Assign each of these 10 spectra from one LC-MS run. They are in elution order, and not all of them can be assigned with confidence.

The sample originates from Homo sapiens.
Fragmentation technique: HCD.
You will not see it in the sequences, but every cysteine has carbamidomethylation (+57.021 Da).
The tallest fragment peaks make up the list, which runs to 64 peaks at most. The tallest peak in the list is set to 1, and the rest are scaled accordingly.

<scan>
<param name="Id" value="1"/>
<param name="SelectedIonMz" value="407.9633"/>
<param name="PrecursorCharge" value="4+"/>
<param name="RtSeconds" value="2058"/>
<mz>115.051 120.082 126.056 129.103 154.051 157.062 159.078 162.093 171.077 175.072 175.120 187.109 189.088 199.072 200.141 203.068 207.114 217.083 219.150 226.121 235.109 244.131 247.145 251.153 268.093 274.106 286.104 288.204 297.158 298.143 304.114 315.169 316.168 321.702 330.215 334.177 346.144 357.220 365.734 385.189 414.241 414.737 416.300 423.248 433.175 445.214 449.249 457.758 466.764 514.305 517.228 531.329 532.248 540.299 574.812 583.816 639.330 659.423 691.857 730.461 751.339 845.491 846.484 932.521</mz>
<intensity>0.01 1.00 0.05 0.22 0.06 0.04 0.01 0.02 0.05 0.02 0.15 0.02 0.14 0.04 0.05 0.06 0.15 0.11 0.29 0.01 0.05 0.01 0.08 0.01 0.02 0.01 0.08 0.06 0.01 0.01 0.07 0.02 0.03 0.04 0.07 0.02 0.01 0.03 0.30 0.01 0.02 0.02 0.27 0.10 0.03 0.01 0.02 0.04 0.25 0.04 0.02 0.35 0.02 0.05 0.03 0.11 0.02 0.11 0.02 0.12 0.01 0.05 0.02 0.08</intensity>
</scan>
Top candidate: FVSESFSDAKDKLR (99%)
What each peak is:
120.082 imm(F)
175.072 int(SD-CO)
175.120 y1
187.109 int(VS)
189.088 int(SE-CO)
199.072 int(SE-H2O)
200.141 y3-NH3²⁺
203.068 int(SD)
207.114 int(SF-CO)
217.083 int(SE)
219.150 a2
235.109 int(SF)
244.131 int(KD)
247.145 b2
274.106 int(SDA)
286.104 int(SES-H2O)
288.204 y2
304.114 int(SES)
315.169 int(DAK)
316.168 b3-H2O
321.702 y5-NH3²⁺
330.215 y5²⁺
334.177 b3
357.220 y6-NH3²⁺
365.734 y6²⁺
414.241 y7-H2O²⁺
414.737 y7-NH3²⁺
416.300 y3
423.248 y7²⁺
445.214 b4-H2O
457.758 y8-H2O²⁺
466.764 y8²⁺
514.305 y4-NH3
531.329 y4
532.248 b5-H2O
540.299 y9²⁺
574.812 y10-H2O²⁺
583.816 y10²⁺
639.330 y11-H2O²⁺
659.423 y5
691.857 y12²⁺
730.461 y6
845.491 y7
932.521 y8

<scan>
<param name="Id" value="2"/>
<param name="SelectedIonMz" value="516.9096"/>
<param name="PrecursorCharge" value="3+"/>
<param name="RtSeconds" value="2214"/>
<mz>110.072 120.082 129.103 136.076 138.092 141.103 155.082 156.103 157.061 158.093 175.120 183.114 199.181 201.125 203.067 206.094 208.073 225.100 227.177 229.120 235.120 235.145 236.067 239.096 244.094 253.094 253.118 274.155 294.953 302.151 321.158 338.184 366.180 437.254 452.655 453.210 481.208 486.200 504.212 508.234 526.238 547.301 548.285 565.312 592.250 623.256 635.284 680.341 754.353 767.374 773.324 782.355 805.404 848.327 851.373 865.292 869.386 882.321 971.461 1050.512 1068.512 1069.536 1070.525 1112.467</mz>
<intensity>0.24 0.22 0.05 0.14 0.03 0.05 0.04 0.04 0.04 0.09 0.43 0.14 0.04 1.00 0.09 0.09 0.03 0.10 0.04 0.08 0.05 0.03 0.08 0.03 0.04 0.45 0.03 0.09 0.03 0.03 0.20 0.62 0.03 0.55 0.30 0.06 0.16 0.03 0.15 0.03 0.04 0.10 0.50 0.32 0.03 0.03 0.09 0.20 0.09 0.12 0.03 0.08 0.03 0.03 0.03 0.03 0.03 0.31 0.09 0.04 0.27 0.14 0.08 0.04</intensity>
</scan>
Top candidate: DLDHPGFSDQVYR (99%)
What each peak is:
110.072 imm(H)
120.082 imm(F)
136.076 imm(Y)
155.082 int(PG)
158.093 y1-NH3
175.120 y1
201.125 a2
203.067 int(SD)
225.100 int(DH-CO)
229.120 b2
235.120 int(HP)
244.094 int(DQ)
253.094 int(DH)
302.151 int(PGF)
321.158 y2-NH3
338.184 y2
366.180 int(LDH)
437.254 y3
453.210 a4
481.208 b4
504.212 int(PGFSD)
547.301 y4-H2O
548.285 y4-NH3
565.312 y4
635.284 b6
680.341 y5
754.353 a7
767.374 y6
782.355 b7
851.373 b8-H2O
869.386 b8
971.461 y8
1050.512 y9-H2O
1068.512 y9
1112.467 b10

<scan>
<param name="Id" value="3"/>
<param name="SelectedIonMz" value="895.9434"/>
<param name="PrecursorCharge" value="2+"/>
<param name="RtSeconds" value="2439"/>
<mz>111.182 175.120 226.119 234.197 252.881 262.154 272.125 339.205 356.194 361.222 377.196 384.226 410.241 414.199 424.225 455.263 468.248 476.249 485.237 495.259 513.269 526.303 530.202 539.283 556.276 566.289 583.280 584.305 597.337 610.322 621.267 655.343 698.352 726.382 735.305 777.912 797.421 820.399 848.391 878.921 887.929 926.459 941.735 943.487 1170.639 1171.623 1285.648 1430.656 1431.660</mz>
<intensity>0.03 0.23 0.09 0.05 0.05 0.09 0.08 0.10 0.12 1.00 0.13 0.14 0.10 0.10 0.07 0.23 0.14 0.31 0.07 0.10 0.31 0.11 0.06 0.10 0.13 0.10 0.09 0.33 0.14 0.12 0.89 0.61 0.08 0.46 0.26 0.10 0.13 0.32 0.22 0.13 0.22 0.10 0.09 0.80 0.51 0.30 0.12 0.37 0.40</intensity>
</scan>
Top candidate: GYREDNIPQLEDVSR (99%)
What each peak is:
175.120 y1
226.119 int(PQ)
262.154 y2
339.205 int(IPQ)
361.222 y3
377.196 b3
468.248 int(PQLE)
476.249 y4
583.280 int(PQLED)
621.267 b5
735.305 b6
820.399 a7
848.391 b7
926.459 y8-NH3
943.487 y8
1285.648 y11
1430.656 b12
1431.660 b12 iso1

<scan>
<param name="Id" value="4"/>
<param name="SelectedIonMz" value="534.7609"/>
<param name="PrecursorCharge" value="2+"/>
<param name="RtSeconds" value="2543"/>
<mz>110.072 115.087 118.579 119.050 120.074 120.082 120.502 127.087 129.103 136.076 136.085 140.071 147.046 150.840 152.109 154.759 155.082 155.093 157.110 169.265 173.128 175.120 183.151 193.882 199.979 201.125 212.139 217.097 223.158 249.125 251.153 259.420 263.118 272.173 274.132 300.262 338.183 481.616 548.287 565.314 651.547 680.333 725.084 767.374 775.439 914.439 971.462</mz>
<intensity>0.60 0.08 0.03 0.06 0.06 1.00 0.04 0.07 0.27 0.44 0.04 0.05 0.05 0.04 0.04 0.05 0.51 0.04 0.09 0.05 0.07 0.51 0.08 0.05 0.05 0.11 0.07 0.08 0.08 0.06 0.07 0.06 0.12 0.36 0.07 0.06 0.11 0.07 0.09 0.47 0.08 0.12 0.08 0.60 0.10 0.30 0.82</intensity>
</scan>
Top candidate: PGFSDQVYR (99%)
What each peak is:
120.082 imm(F)
127.087 a2
136.076 imm(Y)
155.082 b2
157.110 y1-H2O
175.120 y1
338.183 y2
548.287 y4-NH3
565.314 y4
680.333 y5
767.374 y6
914.439 y7
971.462 y8

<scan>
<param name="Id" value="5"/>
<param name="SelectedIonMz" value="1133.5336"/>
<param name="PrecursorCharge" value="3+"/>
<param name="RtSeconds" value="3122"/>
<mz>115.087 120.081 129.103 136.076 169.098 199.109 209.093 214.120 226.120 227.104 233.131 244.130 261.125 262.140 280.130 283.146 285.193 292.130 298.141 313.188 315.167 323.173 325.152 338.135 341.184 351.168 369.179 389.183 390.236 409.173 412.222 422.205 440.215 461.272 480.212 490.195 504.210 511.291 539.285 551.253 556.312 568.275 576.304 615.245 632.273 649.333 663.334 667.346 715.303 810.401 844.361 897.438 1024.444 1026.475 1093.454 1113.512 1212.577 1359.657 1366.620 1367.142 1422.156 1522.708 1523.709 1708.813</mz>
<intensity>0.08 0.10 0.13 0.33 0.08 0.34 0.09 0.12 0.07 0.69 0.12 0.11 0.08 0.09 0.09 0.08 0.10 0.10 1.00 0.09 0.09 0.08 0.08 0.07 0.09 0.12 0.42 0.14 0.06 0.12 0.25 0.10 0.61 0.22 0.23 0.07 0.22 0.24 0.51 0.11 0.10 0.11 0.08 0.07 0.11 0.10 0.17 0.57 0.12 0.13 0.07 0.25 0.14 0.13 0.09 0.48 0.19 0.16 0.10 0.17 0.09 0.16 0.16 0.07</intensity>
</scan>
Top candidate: PEAAAVQPYQDQTYQSVYFVSESFSDAKDK (99%)
What each peak is:
120.081 imm(F)
129.103 y1-H2O
136.076 imm(Y)
199.109 a2
209.093 b2-H2O
214.120 int(AAA)
226.120 int(QP)
227.104 b2
233.131 int(PY-CO)
244.130 y2-H2O
261.125 int(PY)
262.140 y2
280.130 b3-H2O
292.130 int(YQ)
298.141 b3
313.188 int(AAAV)
315.167 int(QSV)
341.184 a4
351.168 b4-H2O
369.179 b4
389.183 int(QPY)
390.236 y3
412.222 a5
422.205 b5-H2O
440.215 b5
461.272 y4
480.212 int(TYQS)
504.210 int(PYQD)
511.291 a6
539.285 b6
576.304 y5
632.273 int(PYQDQ)
649.333 b7-H2O
663.334 y6
667.346 b7
810.401 y7
897.438 y8
1026.475 y9
1113.512 y10
1212.577 y11
1359.657 y12
1366.620 y23²⁺
1422.156 y24-NH3²⁺
1522.708 y13
1523.709 y13 iso1
1708.813 y15

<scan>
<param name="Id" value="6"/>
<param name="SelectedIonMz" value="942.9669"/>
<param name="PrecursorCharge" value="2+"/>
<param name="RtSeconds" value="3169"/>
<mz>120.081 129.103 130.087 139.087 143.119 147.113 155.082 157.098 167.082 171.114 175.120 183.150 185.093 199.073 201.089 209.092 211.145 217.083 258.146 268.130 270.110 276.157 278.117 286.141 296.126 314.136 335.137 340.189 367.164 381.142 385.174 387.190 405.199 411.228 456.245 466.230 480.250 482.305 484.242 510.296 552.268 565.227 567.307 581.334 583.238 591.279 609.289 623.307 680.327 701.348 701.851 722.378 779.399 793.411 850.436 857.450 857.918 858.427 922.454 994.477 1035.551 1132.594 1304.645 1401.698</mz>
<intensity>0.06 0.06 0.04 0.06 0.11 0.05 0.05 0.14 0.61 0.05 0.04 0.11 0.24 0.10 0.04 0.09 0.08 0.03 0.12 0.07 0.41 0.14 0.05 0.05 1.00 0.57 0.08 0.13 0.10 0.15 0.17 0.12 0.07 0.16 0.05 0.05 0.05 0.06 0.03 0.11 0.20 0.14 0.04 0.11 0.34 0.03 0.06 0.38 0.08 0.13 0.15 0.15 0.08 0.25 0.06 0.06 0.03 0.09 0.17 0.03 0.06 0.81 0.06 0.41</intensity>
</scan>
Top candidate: AVPSEPGDPLEAVAFEEK (99%)
What each peak is:
120.081 imm(F)
129.103 y1-H2O
130.087 y1-NH3
143.119 a2
147.113 y1
171.114 b2
258.146 y2-H2O
270.110 int(PGD)
276.157 y2
296.126 int(PSE-H2O)
314.136 int(PSE)
340.189 int(PLE)
367.164 int(PGDP)
387.190 y3-H2O
405.199 y3
411.228 int(PLEA)
456.245 a5
466.230 b5-H2O
480.250 int(PGDPL)
484.242 b5
510.296 int(PLEAV)
552.268 y4
581.334 int(PLEAVA)
583.238 int(PSEPGD)
609.289 int(PGDPLE)
623.307 y5
701.348 y13²⁺
701.851 y13²⁺ iso1
722.378 y6
793.411 y7
857.918 y16²⁺
922.454 y8
1035.551 y9
1132.594 y10
1304.645 y12
1401.698 y13

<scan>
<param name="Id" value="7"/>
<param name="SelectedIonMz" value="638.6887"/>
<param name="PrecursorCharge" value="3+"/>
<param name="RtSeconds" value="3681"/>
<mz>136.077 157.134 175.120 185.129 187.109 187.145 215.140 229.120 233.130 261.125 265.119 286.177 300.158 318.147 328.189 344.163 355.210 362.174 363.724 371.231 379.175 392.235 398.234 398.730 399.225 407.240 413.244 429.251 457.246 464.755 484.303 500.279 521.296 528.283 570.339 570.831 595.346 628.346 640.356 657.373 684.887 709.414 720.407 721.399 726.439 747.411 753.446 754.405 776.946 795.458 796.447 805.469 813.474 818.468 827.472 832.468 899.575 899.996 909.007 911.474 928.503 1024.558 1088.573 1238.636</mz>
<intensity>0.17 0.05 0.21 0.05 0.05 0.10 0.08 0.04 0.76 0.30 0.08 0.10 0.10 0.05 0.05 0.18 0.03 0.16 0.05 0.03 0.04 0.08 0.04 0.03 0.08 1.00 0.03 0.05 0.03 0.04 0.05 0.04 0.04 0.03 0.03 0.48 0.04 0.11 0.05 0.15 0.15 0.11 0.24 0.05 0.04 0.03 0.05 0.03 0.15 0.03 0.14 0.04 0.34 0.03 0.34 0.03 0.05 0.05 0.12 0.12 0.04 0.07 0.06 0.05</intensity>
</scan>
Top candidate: PYTLAIDVLDSPQAVRR (99%)
What each peak is:
136.077 imm(Y)
157.134 int(LA-CO)
175.120 y1
185.129 int(LA)
187.145 int(TL-CO)
215.140 int(TL)
229.120 int(ID)
233.130 a2
261.125 b2
265.119 int(YT)
286.177 int(TLA)
300.158 int(AID)
328.189 int(IDV)
344.163 b3-H2O
355.210 y6-NH3²⁺
362.174 b3
363.724 y6²⁺
398.234 y7-H2O²⁺
398.730 y7-NH3²⁺
399.225 int(AIDV)
407.240 y7²⁺
413.244 int(LAID)
457.246 b4-H2O
464.755 y8²⁺
484.303 y4-NH3
521.296 y9²⁺
528.283 b5-H2O
570.831 y10²⁺
628.346 y11²⁺
684.887 y12²⁺
709.414 y6-NH3
720.407 y13²⁺
726.439 y6
776.946 y14²⁺
795.458 y7-H2O
796.447 y7-NH3
813.474 y7
818.468 y15-H2O²⁺
827.472 y15²⁺
899.996 y16-H2O²⁺
909.007 y16²⁺
911.474 y8-NH3
928.503 y8
1024.558 y9-NH3

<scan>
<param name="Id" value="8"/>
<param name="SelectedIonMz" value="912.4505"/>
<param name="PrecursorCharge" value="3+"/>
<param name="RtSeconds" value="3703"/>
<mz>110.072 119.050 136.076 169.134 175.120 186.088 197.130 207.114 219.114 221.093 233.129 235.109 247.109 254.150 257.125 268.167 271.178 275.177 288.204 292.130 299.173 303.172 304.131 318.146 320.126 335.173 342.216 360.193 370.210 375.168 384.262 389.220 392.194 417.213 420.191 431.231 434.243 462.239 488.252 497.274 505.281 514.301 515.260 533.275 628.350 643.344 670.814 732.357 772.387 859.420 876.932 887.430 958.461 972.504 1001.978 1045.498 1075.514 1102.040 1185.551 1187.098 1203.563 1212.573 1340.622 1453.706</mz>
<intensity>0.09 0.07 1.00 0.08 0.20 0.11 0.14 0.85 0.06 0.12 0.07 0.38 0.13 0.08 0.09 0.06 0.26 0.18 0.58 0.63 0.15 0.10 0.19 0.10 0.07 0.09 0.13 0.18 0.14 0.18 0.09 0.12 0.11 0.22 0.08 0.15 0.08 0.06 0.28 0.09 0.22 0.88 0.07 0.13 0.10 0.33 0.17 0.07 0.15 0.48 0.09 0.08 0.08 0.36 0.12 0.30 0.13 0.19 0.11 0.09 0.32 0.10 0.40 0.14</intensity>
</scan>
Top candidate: AYGAGLLSSYGELLHCLSEEPEIRA (99%)
What each peak is:
110.072 imm(H)
136.076 imm(Y)
186.088 int(GAG)
207.114 a2
221.093 int(YG)
235.109 b2
292.130 b3
299.173 int(GAGL)
342.216 y3-NH3
392.194 a5
420.191 b5
515.260 b6-H2O
533.275 b6
628.350 b7-H2O
670.814 y11²⁺
876.932 y15²⁺
958.461 y16²⁺
1001.978 y17²⁺
1045.498 y18²⁺
1102.040 y19²⁺
1185.551 y10-H2O
1187.098 y21²⁺
1203.563 y10
1340.622 y11
1453.706 y12

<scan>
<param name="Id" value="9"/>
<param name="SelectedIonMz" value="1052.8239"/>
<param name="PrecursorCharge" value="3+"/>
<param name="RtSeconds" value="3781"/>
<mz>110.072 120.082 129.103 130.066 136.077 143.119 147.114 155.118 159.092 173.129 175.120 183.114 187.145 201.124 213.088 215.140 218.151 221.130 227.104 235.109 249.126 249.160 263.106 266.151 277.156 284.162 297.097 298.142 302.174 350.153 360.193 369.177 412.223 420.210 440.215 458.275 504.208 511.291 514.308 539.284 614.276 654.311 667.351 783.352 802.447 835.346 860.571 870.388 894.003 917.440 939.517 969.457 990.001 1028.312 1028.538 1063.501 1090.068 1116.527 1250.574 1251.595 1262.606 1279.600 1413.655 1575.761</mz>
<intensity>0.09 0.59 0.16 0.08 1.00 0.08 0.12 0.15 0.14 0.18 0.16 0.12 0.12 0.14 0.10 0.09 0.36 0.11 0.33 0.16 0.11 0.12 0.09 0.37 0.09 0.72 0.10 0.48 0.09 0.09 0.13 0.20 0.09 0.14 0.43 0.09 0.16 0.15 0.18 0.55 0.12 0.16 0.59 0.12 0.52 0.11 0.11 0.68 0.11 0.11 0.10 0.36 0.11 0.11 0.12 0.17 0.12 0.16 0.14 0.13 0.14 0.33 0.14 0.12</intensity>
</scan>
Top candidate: PEAAAVQPYQDQTYQSVYFVSESFSDAK via the M+1 peak (75%); alternatively PEAAAVQPYQDQ(deam)TYQSVYFVSESFSDAK (5%); alternatively PEAAAVQPYQ(deam)DQTYQSVYFVSESFSDAK (5%); alternatively another sequence or form (15%)
What each peak is (first sequence):
120.082 imm(F)
129.103 y1-H2O
136.077 imm(Y)
147.114 y1
201.124 y2-NH3
218.151 y2
227.104 b2
235.109 int(SF)
298.142 b3
369.177 b4
412.223 a5
420.210 y4
440.215 b5
504.208 int(PYQD)
511.291 a6
539.284 b6
654.311 y6
667.351 b7
783.352 y7
870.388 y8
969.457 y9
1116.527 y10
1279.600 y11

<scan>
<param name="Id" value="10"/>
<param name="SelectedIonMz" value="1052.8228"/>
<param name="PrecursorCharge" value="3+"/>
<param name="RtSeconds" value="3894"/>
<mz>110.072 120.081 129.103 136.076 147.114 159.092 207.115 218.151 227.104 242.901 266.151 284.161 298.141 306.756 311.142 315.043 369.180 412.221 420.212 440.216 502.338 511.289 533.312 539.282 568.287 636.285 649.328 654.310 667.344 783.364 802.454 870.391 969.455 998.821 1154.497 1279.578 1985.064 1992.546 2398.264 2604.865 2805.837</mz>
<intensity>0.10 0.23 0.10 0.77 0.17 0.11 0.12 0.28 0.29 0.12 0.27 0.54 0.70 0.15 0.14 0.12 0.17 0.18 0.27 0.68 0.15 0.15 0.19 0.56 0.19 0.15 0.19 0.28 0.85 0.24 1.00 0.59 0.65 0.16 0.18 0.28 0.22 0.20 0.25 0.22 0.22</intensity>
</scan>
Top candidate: PEAAAVQPYQDQTYQSVYFVSESFSDAK via the M+1 peak (30%); alternatively PEAAAVQPYQDQTYQ(deam)SVYFVSESFSDAK (20%); alternatively PEAAAVQPYQ(deam)DQTYQSVYFVSESFSDAK (20%); alternatively PEAAAVQPYQDQ(deam)TYQSVYFVSESFSDAK (15%)
What each peak is (first sequence):
120.081 imm(F)
129.103 y1-H2O
136.076 imm(Y)
147.114 y1
218.151 y2
227.104 b2
298.141 b3
311.142 int(YF)
369.180 b4
412.221 a5
420.212 y4
440.216 b5
511.289 a6
539.282 b6
649.328 b7-H2O
654.310 y6
667.344 b7
783.364 y7
870.391 y8
969.455 y9
1279.578 y11